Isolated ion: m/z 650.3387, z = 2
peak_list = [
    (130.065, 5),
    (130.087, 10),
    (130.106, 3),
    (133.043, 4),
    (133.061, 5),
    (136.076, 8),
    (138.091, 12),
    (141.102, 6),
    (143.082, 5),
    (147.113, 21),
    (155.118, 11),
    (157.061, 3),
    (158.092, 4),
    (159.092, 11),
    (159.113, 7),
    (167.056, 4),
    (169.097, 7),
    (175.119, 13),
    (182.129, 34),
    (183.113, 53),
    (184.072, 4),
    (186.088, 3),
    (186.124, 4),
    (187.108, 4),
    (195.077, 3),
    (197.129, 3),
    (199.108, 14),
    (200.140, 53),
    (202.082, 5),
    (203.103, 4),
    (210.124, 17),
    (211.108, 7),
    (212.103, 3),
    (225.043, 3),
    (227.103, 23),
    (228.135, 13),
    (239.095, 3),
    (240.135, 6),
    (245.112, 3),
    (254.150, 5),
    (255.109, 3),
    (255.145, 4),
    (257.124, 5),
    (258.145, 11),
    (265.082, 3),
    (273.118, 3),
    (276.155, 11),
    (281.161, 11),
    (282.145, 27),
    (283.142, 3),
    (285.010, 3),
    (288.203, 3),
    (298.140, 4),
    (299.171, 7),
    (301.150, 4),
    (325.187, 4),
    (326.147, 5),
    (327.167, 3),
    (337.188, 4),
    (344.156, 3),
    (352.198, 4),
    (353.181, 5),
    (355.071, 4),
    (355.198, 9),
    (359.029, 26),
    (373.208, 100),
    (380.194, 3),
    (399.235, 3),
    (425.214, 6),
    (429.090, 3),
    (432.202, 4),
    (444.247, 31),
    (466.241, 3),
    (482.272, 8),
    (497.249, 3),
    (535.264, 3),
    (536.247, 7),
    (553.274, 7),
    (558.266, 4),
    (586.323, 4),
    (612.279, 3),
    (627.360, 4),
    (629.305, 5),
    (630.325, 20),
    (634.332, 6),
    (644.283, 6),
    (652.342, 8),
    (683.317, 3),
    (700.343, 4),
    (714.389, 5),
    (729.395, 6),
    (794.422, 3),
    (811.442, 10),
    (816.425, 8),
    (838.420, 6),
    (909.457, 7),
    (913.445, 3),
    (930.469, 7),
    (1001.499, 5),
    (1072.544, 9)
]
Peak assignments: 147.11 [y1 +K], 276.16 [y2 +E], 373.21 [y3 +P], 444.25 [y4 +A], 630.33 [y5 +W], 729.40 [y6 +V], 816.43 [y7 +S], 930.47 [y8 +N], 1001.50 [y9 +A], 1072.54 [y10 +A], 228.14 [b2 +QV], 299.17 [b3 +A], 130.09 [y1-NH3], 258.15 [y2-H2O], 355.20 [y3-H2O], 913.45 [y8-NH3], 210.12 [b2-H2O], 211.11 [b2-NH3], 281.16 [b3-H2O], 282.15 [b3-NH3], 352.20 [b4-H2O], 353.18 [b4-NH3], 466.24 [b5-H2O], 553.27 [b6-H2O], 652.34 [b7-H2O], 838.42 [b8-H2O], 909.46 [b9-H2O], 200.14 [a2], 141.10 [int(AP-CO)], 143.08 [int(AA)], 158.09 [int(AN-CO)], 159.11 [int(SV-CO)], 169.10 [int(AP)], 184.07 [int(NS-H2O)], 186.09 [int(AN)], 187.11 [int(SV)], 199.11 [int(PE-CO)], 202.08 [int(NS)], 227.10 [int(PE)], 255.11 [int(ANS-H2O)], 257.12 [int(AAN)], 273.12 [int(ANS)], 283.14 [int(NSV-H2O)], 298.14 [int(APE)], 301.15 [int(NSV)], 344.16 [int(AANS)], 159.09 [imm. W]
Ranking:
1. QVAANSVWAPEK (confidence 99%)
Mods: none; Elemental formula: C58H90N16O18; Mass error: +0.7 ppm; Protein's organism: Equus caballus; Observed mass: 1298.663 Da; Order not shown by the fragments: Q1-V2

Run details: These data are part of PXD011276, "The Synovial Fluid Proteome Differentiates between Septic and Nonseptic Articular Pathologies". The sample was prepared from Equus caballus. Recorded for this sample: material: synovial fluid; health: healthy; collection: post mortem, abattoir; extract: ProteoMiner low-abundance protein enrichment, on-bead tryptic digest. Digest: trypsin. Data were collected on Q Exactive.